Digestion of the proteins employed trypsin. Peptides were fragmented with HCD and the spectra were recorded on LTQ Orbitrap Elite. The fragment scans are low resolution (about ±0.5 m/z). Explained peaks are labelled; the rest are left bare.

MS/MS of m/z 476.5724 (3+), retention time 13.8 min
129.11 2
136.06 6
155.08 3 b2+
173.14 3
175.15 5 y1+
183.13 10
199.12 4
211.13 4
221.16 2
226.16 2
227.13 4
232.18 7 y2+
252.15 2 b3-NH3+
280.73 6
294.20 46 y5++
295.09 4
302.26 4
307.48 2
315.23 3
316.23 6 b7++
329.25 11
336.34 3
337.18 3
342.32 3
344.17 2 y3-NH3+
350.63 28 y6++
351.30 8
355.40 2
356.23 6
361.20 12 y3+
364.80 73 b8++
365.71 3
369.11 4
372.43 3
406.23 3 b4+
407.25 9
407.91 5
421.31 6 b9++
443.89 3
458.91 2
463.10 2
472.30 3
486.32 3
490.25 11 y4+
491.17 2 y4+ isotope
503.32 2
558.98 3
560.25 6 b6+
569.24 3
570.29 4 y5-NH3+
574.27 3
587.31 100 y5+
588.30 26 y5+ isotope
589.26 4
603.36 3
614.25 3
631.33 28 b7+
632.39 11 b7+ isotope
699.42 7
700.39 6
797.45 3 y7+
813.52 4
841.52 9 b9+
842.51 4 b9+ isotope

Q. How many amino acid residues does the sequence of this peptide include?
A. Length: 14 residues.

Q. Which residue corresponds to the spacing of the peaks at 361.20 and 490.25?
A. The gap is 129.05, which matches glutamate (E), residue mass 129.04.

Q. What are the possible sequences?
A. GPNHGPAPIPEEGR
How sure: 0.99